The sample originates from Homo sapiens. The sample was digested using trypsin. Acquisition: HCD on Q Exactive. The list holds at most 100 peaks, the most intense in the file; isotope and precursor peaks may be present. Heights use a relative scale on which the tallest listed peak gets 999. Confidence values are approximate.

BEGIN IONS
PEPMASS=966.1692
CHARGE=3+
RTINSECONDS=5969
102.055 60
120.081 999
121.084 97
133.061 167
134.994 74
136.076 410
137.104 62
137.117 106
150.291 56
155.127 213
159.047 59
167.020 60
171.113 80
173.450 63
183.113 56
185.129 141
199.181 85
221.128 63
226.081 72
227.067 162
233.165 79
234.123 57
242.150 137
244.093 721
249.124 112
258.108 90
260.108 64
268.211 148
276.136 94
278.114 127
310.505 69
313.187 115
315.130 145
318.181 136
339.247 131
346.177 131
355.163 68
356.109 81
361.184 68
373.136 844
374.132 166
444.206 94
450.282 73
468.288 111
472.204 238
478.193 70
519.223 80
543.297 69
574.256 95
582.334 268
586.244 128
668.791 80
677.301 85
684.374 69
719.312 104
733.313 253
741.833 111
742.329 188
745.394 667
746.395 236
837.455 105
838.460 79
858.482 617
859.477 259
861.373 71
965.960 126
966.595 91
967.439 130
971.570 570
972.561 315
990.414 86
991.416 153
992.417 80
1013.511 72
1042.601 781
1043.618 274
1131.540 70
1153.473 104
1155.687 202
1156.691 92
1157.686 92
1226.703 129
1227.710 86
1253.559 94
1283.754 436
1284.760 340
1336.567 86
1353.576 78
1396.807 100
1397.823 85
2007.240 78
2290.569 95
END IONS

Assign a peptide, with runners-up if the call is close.
1) DQEVNFQEYVTFLGALALIYNEALK(+8) | confident, 99%

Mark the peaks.
ion	m/z
y1+	155.127
y2+	268.211
y3+	339.247
y4+	468.288
y5+	582.334
y6+	745.394
y7+	858.482
y8+	971.570
y9+	1042.601
y10+	1155.687
y11+	1226.703
y12+	1283.754
y13+	1396.807
b2+	244.093
b3+	373.136
b4+	472.204
b5+	586.244
b6+	733.313
b7+	861.373
b8+	990.414
b9+	1153.473
b11+	1353.576
y1-H2O+	137.117
y4-H2O+	450.282
b2-H2O+	226.081
b2-NH3+	227.067
b3-NH3+	356.109
b11-NH3+	1336.567
a4+	444.206
int(LG)	171.113
int(AL)	185.129
int(TF-CO)	221.128
int(LGA)	242.150
int(TF)	249.124
int(QE)	258.108
int(FQ)	276.136
int(YN)	278.114
int(GALA)	313.187
int(NEA)	315.130
int(FLG)	318.181
int(VNF)	361.184
int(YNEA)	478.193
int(NFQE)	519.223
imm. E	102.055
imm. F	120.081
imm. Y	136.076
imm. F 13C	121.084
y6+ 13C	746.395
y10+ 13C	1156.691
y10+ 13C2	1157.686
y11+ 13C	1227.710
y12+ 13C	1284.760

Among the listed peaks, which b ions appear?
b2, b3, b4, b5, b6, b7, b8, b9 and b11.

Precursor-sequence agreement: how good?
Against the calculated m/z of 966.1668, the error is +2.5 ppm.

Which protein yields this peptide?
Protein S100-A6 (S100A6, P06703), residues 65 to 89.